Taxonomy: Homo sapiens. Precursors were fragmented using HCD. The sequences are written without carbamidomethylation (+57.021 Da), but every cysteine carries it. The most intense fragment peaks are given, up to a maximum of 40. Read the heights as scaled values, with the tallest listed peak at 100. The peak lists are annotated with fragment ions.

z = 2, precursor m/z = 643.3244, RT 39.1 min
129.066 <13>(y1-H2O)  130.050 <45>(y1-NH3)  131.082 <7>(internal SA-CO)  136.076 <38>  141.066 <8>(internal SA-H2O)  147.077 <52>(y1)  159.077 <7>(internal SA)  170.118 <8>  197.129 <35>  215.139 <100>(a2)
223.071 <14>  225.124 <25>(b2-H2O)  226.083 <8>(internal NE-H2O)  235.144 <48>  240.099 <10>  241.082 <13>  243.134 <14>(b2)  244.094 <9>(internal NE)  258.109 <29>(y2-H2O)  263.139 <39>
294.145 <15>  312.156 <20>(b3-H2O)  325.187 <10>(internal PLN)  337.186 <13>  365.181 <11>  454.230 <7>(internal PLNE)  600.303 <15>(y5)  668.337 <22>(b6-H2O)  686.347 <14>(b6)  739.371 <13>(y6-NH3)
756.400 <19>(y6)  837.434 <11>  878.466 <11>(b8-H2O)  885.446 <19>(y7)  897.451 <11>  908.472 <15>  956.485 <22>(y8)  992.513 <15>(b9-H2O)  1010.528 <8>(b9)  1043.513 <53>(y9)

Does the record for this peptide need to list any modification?
No, there is none to report.

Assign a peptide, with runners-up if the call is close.
ELSAERPLNEQ
Match confidence: 99%
Not ruled out: n/a

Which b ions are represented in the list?
b2, b6 and b9.

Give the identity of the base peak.
For m/z 215.139, the assignment is a2: the first 2 residues (EL), charge 1+, minus CO.